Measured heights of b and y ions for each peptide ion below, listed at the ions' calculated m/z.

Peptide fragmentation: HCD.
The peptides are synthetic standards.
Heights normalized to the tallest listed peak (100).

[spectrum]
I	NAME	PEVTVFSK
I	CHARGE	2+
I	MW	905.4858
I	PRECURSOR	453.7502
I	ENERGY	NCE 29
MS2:
147.113=40 y1+
227.103=100 b2+
234.145=31 y2+
326.171=26 b3+
381.213=32 y3+
427.219=9 b4+
480.282=14 y4+
526.287=8 b5+
581.329=43 y5+
673.356=4 b6+
680.398=96 y6+
760.388=3 b7+
809.440=69 y7+

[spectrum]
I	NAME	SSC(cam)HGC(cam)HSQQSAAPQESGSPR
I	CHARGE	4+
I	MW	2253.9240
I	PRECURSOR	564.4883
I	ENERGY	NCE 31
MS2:
175.119=1 y1+
252.132=2 y5++
272.172=6 y2+
359.204=4 y3+
416.225=19 y4+
419.489=1 b11+++
429.209=30 y8++
443.168=1 b12+++
499.198=1 b14+++
503.257=41 y5+
521.185=2 b9++
584.899=2 b16+++
585.214=13 b10++
628.730=12 b11++
632.300=42 y6+
664.249=35 b12++
699.767=100 b13++
748.294=2 b14++
760.358=9 y7+
812.323=4 b15++
826.272=1 b7+
857.411=3 y8+
876.844=2 b16++
1041.363=2 b9+
1398.527=1 b13+

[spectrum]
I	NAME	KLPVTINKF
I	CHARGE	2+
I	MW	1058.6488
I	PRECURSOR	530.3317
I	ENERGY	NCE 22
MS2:
166.086=4 y1+
242.186=31 b2+
294.181=2 y2+
408.224=2 y3+
409.742=27 y7++
438.307=3 b4+
447.792=5 b8++
466.284=9 y8++
539.355=2 b5+
622.356=5 y5+
652.439=4 b6+
721.424=2 y6+
766.482=7 b7+
818.477=100 y7+
894.577=5 b8+
931.561=16 y8+

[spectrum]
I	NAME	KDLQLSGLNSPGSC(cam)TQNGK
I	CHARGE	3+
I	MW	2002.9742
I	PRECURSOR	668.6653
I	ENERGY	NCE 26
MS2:
147.113=1 y1+
204.134=3 y2+
244.129=1 b2+
318.177=5 y3+
354.161=2 y6++
357.213=2 b3+
371.708=1 b7++
397.677=1 y7++
428.250=1 b8++
446.236=2 y4+
474.714=100 y9++
485.272=12 b4+
518.230=20 y10++
528.788=29 b10++
547.283=7 y5+
575.251=2 y11++
577.314=1 b11++
598.356=8 b5+
605.825=1 b12++
649.341=1 b13++
660.304=2 y13++
685.388=6 b6+
703.820=2 y14++
707.314=9 y6+
742.409=9 b7+
760.362=1 y15++
794.346=8 y7+
843.909=1 b16++
851.368=19 y8+
855.493=16 b8+
900.931=1 b17++
929.442=1 b18++
948.420=57 y9+
969.536=16 b9+
1035.452=8 y10+
1056.568=24 b10+
1149.495=2 y11+
1210.643=1 b12+

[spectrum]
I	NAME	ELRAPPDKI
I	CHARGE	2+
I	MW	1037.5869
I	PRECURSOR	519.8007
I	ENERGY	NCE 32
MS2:
132.102=9 y1+
260.197=32 y2+
284.166=21 b5++
399.235=15 b3+
454.253=10 b8++
455.279=6 y8++
470.272=22 b4+
472.277=5 y4+
567.325=11 b5+
569.329=7 y5+
779.405=100 b7+
907.500=6 b8+

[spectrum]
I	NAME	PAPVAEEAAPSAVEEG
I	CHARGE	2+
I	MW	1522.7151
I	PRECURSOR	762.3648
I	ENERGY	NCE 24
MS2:
169.097=2 b2+
205.082=13 y2+
266.150=2 b3+
334.124=16 y3+
365.218=13 b4+
433.193=7 y4+
436.255=9 b5+
504.230=2 y5+
565.298=19 b6+
688.315=96 y7+
694.341=16 b7+
759.352=23 y8+
765.378=34 b8+
830.389=2 y9+
836.415=100 b9+
933.468=2 b10+
959.432=3 y10+
1020.500=5 b11+
1088.474=1 y11+
1091.537=25 b12+
1159.511=1 y12+
1190.605=28 b13+
1319.648=14 b14+

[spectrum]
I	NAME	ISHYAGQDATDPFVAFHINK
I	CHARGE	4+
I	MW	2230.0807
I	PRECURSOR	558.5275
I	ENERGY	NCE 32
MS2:
147.113=16 y1+
201.123=9 b2+
261.156=19 y2+
315.156=2 b6++
329.687=3 y5++
338.182=17 b3+
358.203=14 y9+++
374.240=13 y3+
379.185=6 b7++
414.740=5 y7++
436.698=31 b8++
472.217=3 b9++
488.274=10 y8++
501.246=17 b4+
511.299=23 y4+
536.801=100 y9++
572.283=23 b5+
594.314=18 y10++
629.304=16 b6+
644.838=10 y11++
658.367=24 y5+
729.404=57 y6+
737.870=6 y13++
757.363=13 b7+
828.473=43 y7+
872.390=21 b8+
943.427=7 b9+
975.541=20 y8+
1072.594=24 y9+

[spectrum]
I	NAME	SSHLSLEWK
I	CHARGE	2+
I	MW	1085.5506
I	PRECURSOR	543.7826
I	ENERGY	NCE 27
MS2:
147.113=14 y1+
175.071=3 b2+
312.130=27 b3+
333.192=42 y2+
425.214=14 b4+
456.751=100 y7++
462.235=3 y3+
500.267=15 y8++
512.246=5 b5+
575.319=4 y4+
625.330=4 b6+
662.351=36 y5+
754.373=29 b7+
775.435=34 y6+
912.494=8 y7+
940.452=7 b8+

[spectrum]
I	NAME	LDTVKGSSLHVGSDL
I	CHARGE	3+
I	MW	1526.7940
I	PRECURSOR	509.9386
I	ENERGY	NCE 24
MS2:
132.102=24 y1+
229.118=10 b2+
247.129=4 y2+
330.166=2 b3+
429.234=2 b4+
486.243=1 y10++
490.251=2 y5+
519.783=6 b10++
550.291=3 y11++
569.317=5 b11++
597.828=2 b12++
599.825=2 y12++
641.344=8 b13++
650.349=21 y13++
698.857=100 b14++
707.862=18 y14++
901.499=2 b9+
971.479=2 y10+
1038.558=1 b10+
1099.574=1 y11+

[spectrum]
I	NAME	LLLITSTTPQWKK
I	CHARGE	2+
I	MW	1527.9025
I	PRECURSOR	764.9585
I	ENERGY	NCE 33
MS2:
147.113=6 y1+
227.175=100 b2+
275.208=6 y2+
340.259=54 b3+
444.751=1 y7++
453.344=3 b4+
461.287=7 y3+
488.267=1 y8++
538.790=7 y9++
554.391=3 b5+
589.346=1 y4+
595.332=7 y10++
651.874=10 y11++
686.398=37 y5+
708.417=4 y12++
787.446=11 y6+
888.494=12 y7+
975.526=30 y8+
1076.573=72 y9+
1189.658=27 y10+
1302.742=13 y11+

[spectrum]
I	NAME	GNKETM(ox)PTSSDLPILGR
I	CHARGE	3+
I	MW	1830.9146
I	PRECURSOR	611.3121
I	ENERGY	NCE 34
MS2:
172.072=2 b2+
175.119=7 y1+
232.140=6 y2+
278.184=20 y5++
300.167=1 b3+
334.726=1 y6++
339.150=1 b6++
345.224=18 y3+
387.676=1 b7++
429.209=4 b4+
438.200=2 b8++
458.309=13 y4+
481.716=1 b9++
530.257=4 b5+
555.361=100 y5+
578.322=2 y11++
639.288=1 b12++
668.445=24 y6+
677.292=14 b6+
774.345=1 b7+
783.472=9 y7+
830.932=1 y15++
870.504=11 y8+
875.393=1 b8+
957.536=23 y9+
962.425=1 b9+
1058.584=4 y10+
1155.637=4 y11+
1164.484=5 b11+
1277.568=1 b12+

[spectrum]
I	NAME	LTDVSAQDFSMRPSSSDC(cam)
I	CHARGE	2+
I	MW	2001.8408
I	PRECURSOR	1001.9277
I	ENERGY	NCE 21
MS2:
179.048=7 y1+
294.075=10 y2+
330.166=19 b3+
381.107=7 y3+
429.234=28 b4+
468.139=11 y4+
516.266=17 b5+
587.304=16 b6+
652.224=100 y6+
715.362=19 b7+
787.814=6 y14++
808.325=57 y7+
830.389=18 b8+
837.348=12 y15++
894.862=18 y16++
912.907=38 b17++
939.366=23 y8+
977.457=27 b9+
1026.398=53 y9+
1064.490=9 b10+
1173.466=27 y10+
1195.530=15 b11+
1288.493=40 y11+
1351.631=98 b12+
1416.552=36 y12+
1487.589=27 y13+
1535.716=9 b14+
1574.621=56 y14+
1622.748=7 b15+
1709.780=7 b16+

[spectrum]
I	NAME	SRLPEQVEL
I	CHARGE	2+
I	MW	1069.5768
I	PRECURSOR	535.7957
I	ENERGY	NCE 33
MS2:
132.102=21 y1+
244.140=11 b2+
261.145=5 y2+
292.164=10 b5++
356.193=19 b6++
357.224=15 b3+
360.213=2 y3+
405.727=9 b7++
470.248=3 b8++
583.320=40 b5+
711.378=100 b6+
810.447=54 b7+
939.489=36 b8+

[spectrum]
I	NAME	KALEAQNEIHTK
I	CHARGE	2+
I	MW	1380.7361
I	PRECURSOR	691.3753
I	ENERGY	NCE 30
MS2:
147.113=11 y1+
200.139=25 b2+
248.160=71 y2+
313.223=30 b3+
385.219=92 y3+
442.266=22 b4+
442.727=3 b8++
470.746=4 y8++
498.303=41 y4+
513.303=21 b5+
535.267=8 y9++
567.799=68 b10++
591.809=46 y10++
618.323=85 b11++
627.328=67 y11++
641.362=13 b6+
741.389=34 y6+
755.405=9 b7+
869.448=42 y7+
884.447=41 b8+
940.485=100 y8+
997.531=84 b9+
1069.527=76 y9+
1134.590=49 b10+
1182.611=74 y10+
1235.638=14 b11+
1253.648=73 y11+